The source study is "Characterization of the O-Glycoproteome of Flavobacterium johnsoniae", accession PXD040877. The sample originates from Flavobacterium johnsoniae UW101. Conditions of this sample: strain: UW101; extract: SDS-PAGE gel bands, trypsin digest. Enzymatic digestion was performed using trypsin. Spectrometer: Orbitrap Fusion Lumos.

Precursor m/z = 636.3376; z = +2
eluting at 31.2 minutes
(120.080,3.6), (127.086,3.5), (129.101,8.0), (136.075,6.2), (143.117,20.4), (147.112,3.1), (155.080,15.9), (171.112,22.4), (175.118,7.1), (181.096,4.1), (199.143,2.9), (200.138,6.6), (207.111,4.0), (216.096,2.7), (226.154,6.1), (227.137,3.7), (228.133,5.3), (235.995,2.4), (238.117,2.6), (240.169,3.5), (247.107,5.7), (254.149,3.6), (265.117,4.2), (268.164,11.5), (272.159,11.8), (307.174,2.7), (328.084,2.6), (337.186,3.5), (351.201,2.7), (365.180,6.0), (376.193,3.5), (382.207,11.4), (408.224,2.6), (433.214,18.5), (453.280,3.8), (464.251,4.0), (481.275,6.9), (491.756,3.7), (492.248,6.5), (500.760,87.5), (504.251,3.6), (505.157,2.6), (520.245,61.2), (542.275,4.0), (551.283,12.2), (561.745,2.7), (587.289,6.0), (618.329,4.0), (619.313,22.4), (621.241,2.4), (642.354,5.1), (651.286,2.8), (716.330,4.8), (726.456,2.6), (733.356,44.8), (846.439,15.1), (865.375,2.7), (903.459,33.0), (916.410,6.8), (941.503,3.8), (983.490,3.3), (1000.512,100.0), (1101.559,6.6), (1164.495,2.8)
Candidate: GLTPGLNVSGGSGR
Assignment confidence: 99%
Modified residues: none | Formula: C52H90N18O19 | Mass error: -1.8 ppm | Bonds covered: 10 of 13 | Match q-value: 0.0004 | Protein match: SusC-like TonB-dependent receptor (Fjoh_4095, A5FCH0) | Species: Flavobacterium johnsoniae | Precursor neutral mass: 1270.661 Da | Order taken from the database: G1-L2, G11-G13
Identified fragments: 1000.512: y11, 500.760: y11^2, 520.245: y6, 733.356: y8, 903.459: y10, 171.112: b2, 619.313: y7, 143.117: a2, 433.214: y5, 155.080: int PG, 846.439: y9, 551.283: y12^2, 272.159: b3, 268.164: int PGL, 382.207: int PGLN, 175.118: y1, 481.275: int PGLNV, 1101.559: y12, 200.138: int LN-CO, 492.248: y11-NH3^2, 228.133: int LN, 716.330: y8-NH3, 542.275: y12-H2O^2, 491.756: y11-H2O^2, 254.149: b3-H2O, 376.193: y4, 127.086: int PG-CO, 983.490: y11-NH3, 351.201: b4-H2O, 408.224: b5-H2O